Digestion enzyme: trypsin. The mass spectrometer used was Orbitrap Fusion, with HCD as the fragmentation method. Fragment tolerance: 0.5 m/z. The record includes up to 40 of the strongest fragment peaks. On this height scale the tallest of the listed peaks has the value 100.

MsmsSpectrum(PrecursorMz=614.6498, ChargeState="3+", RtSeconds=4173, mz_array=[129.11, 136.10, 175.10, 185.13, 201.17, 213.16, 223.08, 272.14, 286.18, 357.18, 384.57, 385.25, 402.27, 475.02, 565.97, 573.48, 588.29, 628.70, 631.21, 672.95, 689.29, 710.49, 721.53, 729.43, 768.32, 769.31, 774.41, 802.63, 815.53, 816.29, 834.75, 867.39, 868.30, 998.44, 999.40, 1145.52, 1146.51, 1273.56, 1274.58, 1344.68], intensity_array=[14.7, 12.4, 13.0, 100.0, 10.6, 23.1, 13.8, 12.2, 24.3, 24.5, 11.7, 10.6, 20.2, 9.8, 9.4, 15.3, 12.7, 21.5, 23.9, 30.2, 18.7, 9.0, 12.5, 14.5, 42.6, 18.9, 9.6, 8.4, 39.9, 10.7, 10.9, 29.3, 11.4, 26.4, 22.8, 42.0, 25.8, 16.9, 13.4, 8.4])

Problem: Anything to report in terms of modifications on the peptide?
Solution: None to report.

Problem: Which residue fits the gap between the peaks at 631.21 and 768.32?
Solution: Measured gap 137.11 versus residue mass 137.06: a match to histidine (H).

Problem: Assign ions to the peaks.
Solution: y1 (175.10), y3 (402.27), y5 (631.21), y6 (768.32), y6++ (384.57), y7 (867.39), y8 (998.44), y9 (1145.52), y9++ (573.48), y10 (1273.56), y11 (1344.68), y11++ (672.95), y12++ (729.43), y14++ (815.53), b2 (213.16), b15++ (834.75), y2-NH3 (272.14), a2 (185.13), a4 (357.18), y6 iso1 (769.31), y7 iso1 (868.30), y9 iso1 (1146.51), y10 iso1 (1274.58)

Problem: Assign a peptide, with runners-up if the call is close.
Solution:
1. IVGDLAQFMVHNDLNR (near certain, 99%)